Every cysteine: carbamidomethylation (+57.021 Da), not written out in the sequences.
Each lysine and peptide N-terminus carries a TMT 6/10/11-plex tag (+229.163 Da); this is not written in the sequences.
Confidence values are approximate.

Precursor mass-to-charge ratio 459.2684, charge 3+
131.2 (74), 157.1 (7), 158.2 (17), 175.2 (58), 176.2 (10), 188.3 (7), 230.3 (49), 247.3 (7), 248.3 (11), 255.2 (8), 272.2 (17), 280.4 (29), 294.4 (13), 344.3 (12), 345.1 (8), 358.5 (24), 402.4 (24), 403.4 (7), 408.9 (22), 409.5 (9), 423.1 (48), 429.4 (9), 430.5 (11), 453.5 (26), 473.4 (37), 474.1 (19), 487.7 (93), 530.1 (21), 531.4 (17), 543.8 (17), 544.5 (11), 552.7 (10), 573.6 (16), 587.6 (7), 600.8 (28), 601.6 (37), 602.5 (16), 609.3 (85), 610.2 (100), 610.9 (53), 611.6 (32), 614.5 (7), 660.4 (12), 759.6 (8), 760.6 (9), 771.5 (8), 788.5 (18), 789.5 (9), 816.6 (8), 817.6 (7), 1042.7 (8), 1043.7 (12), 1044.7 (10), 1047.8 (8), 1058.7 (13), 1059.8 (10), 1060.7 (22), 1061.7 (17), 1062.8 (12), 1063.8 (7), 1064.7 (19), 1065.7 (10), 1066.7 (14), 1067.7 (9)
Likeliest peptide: TAAWGTLGTLR
P(correct): 95%
Other possibilities: none
Theoretical neutral mass: 1374.7822 Da | Precursor error: +0.8 ppm | From protein: Annexin A9 (ANXA9, O76027) | Residues: 26-36 | Taxon: Homo sapiens | Precursor neutral mass: 1374.783 Da | Order not shown by the fragments: T1-A2, W4-G5, L7-L10
Ions assigned: y9++ at 487.7 | y1 at 175.2 | b10++ at 601.6 | b3 at 473.4 | y5++ at 280.4 | parent-H2O+++ at 453.5 | b2 at 402.4 | y1-NH3 at 158.2 | y6 at 660.4 | b6++ at 409.5 | y4-NH3 at 429.4 | y1-H2O at 157.1 | b2 13C at 403.4

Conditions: Species of origin: Homo sapiens. The digesting enzyme was trypsin. Recorded with HCD fragmentation (instrument: Orbitrap Fusion). MS2 resolution: low (0.5 m/z tolerance).